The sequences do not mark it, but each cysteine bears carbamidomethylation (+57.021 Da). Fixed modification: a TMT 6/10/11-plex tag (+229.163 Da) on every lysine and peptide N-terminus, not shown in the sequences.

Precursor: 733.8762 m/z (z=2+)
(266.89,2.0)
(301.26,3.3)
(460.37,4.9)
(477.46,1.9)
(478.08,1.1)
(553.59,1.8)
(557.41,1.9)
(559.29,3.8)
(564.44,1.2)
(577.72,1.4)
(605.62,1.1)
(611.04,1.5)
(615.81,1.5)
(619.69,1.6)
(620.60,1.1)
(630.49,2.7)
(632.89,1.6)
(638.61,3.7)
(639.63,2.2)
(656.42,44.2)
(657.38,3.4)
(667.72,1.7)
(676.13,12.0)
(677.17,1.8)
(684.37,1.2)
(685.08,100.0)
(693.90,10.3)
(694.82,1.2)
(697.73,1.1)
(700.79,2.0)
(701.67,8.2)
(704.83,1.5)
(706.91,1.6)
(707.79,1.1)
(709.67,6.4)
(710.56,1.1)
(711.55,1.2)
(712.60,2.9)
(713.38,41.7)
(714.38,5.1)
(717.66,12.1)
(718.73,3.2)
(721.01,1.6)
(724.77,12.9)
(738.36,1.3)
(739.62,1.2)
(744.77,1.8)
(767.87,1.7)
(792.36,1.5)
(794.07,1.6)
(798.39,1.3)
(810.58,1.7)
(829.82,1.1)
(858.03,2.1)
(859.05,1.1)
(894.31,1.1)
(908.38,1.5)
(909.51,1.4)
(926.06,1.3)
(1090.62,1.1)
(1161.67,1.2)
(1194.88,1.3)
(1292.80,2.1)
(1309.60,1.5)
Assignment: AEEAT[+79.9663]PVTALR
Est. probability: 0.99
Alternative assignments: none
Mods: phosphorylation on T5; Molecular formula: C57[13C]4H105N15[15N]O23P; Theoretical neutral mass: 1465.7381 Da; Share of listed intensity explained: 65%; Cleavages seen: 6 of 10
Matched peaks:
301.26 b1
460.37 y4
559.29 b3
630.49 b4
656.42 y6
657.38 y6 M+1
685.08 parent-H3PO4²⁺
713.38 b5-H3PO4
714.38 b5-H3PO4 M+1
724.77 parent-H2O²⁺
909.51 b7-H3PO4
1292.80 b10

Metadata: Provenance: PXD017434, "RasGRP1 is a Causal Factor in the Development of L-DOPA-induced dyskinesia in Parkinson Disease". Derived from Mus musculus. Recorded for this sample: material: striatum; treatment: L-DOPA; extract: phosphopeptide enrichment (Fe-NTA). Cleaved with trypsin. These are CID spectra acquired on Orbitrap Fusion. MS2 resolution: low (0.5 m/z tolerance).